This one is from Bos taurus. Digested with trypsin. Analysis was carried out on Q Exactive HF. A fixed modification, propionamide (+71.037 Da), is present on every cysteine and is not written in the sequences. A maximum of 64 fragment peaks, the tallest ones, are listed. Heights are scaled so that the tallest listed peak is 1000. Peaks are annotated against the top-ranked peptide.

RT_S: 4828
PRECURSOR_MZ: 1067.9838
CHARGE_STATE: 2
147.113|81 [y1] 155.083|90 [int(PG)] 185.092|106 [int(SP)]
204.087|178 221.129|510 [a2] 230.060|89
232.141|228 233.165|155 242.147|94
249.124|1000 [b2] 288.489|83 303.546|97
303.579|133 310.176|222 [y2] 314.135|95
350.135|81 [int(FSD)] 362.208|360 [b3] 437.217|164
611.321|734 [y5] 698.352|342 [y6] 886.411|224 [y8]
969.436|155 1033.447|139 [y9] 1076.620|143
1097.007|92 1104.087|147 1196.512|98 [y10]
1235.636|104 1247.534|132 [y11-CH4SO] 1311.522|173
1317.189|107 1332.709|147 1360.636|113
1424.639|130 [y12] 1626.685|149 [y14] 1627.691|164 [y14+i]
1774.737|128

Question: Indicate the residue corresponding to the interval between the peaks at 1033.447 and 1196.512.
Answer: The gap amounts to 163.065; the matching residue is tyrosine (Y) at residue mass 163.063.

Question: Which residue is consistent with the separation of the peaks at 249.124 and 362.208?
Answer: The interval measures 113.084 and matches leucine or isoleucine (L/I), residue mass 113.084.

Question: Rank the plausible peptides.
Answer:
1. TFIFSDLDYM[Oxidation]GMSPGFYK 98%

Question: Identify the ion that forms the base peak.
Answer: m/z 249.124 = b2; the first 2 residues (TF), charge 1+.

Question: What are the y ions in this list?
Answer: y1, y2, y5, y6, y8, y9, y10, y12 and y14.

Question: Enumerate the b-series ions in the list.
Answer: b2 and b3.